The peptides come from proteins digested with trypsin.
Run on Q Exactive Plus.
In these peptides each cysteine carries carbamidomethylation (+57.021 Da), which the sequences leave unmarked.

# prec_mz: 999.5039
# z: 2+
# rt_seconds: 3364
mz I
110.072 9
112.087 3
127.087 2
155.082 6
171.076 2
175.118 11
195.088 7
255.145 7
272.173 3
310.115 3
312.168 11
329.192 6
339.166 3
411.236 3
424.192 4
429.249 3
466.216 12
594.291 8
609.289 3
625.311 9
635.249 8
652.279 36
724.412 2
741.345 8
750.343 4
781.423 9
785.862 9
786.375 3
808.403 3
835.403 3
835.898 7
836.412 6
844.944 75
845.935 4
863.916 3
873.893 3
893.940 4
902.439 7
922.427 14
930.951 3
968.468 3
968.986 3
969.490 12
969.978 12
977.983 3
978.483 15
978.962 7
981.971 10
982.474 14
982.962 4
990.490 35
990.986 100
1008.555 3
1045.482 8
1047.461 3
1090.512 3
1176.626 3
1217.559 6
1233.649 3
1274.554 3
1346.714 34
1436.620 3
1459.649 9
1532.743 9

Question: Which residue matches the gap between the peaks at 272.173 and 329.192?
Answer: Subtraction gives 57.019, which matches the residue mass of glycine (G) (57.021).

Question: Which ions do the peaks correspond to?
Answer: 110.072 is H immonium; 112.087 is R-NH3 immonium; 127.087 is internal-PG-CO; 155.082 is internal-PG; 175.118 is y1; 195.088 is b2; 255.145 is y2-NH3; 272.173 is y2; 310.115 is b3; 312.168 is y3-NH3; 329.192 is y3; 411.236 is y4-NH3; 466.216 is b4; 609.289 is b13^2; 635.249 is b6-NH3; 652.279 is b6; 724.412 is y8; 741.345 is b17-H2O^2; 750.343 is b17^2; 781.423 is y9; 785.862 is b18^2; 835.403 is b19^2; 835.898 is b19^2 isotope; 844.944 is y19^2; 863.916 is b20^2; 893.940 is y20-NH3^2; 930.951 is y21^2; 990.490 is prec-H2O^2; 990.986 is prec-NH3^2; 1217.559 is b13; 1346.714 is y16

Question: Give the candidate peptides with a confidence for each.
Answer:
1) HGN[Deamidated]RGEPGPAGSVGPAGAVGPR - 0.90